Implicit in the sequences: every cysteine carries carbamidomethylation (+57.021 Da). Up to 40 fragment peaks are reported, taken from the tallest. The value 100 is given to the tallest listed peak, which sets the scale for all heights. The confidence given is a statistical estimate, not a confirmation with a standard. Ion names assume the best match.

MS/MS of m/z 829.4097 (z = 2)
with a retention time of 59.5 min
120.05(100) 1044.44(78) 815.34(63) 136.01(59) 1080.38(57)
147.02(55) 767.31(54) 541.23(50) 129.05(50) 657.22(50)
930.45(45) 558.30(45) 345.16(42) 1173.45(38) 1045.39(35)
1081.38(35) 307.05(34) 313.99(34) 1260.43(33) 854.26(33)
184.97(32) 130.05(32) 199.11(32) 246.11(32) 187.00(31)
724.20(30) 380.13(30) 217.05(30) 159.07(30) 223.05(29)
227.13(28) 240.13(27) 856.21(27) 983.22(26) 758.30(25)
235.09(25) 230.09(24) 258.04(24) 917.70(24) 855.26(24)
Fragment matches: 120.05 Imm-F | 1044.44 y10 | 815.34 y8 | 147.02 y1 | 129.05 y1-H2O | 657.22 y6 | 930.45 y9 | 558.30 y5 | 345.16 y3 | 1173.45 y11 | 1045.39 y10 13C | 1260.43 y12 | 246.11 y2 | 380.13 b3-H2O or y7++ | 223.05 a2 | 983.22 b9-H2O | 758.30 y7
Assignment: YSFSENDGTVNVVVK (99%)
Elemental formula: C73H112N18O26
Theoretical neutral mass: 1656.7995 Da
Intensity explained: 50%
Bond coverage: 11 of 14
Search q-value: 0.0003
Source protein: Calx-beta domain-containing protein (A0A913X3T9)
Species: Exaiptasia diaphana
Precursor neutral mass: 1656.805 Da
Stretches of unproven order: Y1-F3, N11-V12

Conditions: The sample analysed here came from Exaiptasia diaphana. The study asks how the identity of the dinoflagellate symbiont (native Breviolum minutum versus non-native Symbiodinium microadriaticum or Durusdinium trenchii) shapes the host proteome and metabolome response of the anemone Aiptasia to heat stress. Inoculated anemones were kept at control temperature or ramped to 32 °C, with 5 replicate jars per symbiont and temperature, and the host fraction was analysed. The digestion used trypsin. The measurements used Orbitrap Fusion Lumos as the mass spectrometer and HCD for fragmentation. Expect fragment mass errors of up to 0.5 m/z.